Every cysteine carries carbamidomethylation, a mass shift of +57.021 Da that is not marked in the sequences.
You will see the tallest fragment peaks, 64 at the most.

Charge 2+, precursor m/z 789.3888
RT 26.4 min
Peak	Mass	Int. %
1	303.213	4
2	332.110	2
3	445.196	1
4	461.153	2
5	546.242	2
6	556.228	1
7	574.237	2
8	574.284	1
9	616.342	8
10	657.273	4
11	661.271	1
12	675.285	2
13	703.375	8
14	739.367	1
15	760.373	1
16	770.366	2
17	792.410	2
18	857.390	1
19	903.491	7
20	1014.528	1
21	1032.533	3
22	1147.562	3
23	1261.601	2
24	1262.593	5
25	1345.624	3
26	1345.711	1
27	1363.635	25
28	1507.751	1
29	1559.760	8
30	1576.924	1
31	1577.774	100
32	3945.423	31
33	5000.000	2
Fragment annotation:
- y2 +KR, 303.213
- y5 +PTD, 616.342
- y6 +S, 703.375
- y8 +LS, 903.491
- y9 +E, 1032.533
- y10 +D, 1147.562
- y10^2+, 574.284
- y11 +D, 1262.593
- y12 +T, 1363.635
- b5, 546.242
- b6 +E, 675.285
- y9-H2O, 1014.528
- y12-H2O, 1345.624
- b6-H2O, 657.273
- b8-H2O, 857.390
- precursor, 1577.774
- internal TDD, 332.110
- internal ITDD, 445.196
- internal TDDE, 461.153
Putative peptide: TITDDELSSPTDKR (confidence 0.99)
PTMs: none | Elemental formula: C64H108N18O28 | Precursor mass error: +3.2 ppm | Intensity explained: 76% | Observed mass: 1576.763 Da

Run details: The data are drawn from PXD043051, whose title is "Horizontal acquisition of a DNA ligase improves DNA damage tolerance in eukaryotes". Derived from Adineta vaga. The sample: material: whole animal soluble protein extract. enzyme=trypsin. Instrument used: timsTOF Pro.